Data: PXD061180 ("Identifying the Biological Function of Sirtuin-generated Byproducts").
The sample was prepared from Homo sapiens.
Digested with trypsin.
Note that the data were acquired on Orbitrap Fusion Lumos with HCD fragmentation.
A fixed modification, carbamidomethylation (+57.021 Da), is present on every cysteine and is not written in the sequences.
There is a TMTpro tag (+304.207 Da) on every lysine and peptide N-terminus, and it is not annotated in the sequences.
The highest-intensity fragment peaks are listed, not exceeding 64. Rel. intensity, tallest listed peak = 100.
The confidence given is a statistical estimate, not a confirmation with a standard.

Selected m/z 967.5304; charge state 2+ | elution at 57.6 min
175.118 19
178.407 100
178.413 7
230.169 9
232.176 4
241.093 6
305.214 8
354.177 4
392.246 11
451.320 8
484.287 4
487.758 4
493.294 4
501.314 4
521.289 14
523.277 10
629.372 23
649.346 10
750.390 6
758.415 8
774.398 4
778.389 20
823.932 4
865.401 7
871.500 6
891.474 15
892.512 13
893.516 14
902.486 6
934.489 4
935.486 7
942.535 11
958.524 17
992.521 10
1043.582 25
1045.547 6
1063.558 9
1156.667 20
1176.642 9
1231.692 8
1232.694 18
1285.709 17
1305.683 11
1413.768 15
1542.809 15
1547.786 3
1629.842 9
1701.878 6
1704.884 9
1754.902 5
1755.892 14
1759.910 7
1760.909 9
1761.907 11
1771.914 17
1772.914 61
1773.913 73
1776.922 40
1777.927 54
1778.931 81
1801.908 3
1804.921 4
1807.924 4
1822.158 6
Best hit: SEQEITALEQNVIR
Certainty: high, 99%
Elemental formula: C76[13C]7H141N21[15N]2O29 | Calculated monoisotopic mass: 1933.0441 Da | Mass error: +1.1 ppm | Explained intensity: 33% | Cleavages seen: 12 of 13 | Taxon: Homo sapiens | Order taken from the database: V12-I13
Explained peaks: 175.118 (y1), 305.214 (intact tag), 392.246 (b1), 484.287 (y4-NH3), 493.294 (a2), 501.314 (y4), 521.289 (b2), 629.372 (y5), 649.346 (b3), 750.390 (a4), 758.415 (y6), 778.389 (b4), 871.500 (y7), 891.474 (b5), 942.535 (y8), 958.524 (p-H2O²⁺), 992.521 (b6), 1043.582 (y9), 1045.547 (b7-H2O), 1063.558 (b7), 1156.667 (y10), 1176.642 (b8), 1285.709 (y11), 1305.683 (b9), 1413.768 (y12), 1542.809 (y13), 1547.786 (b11)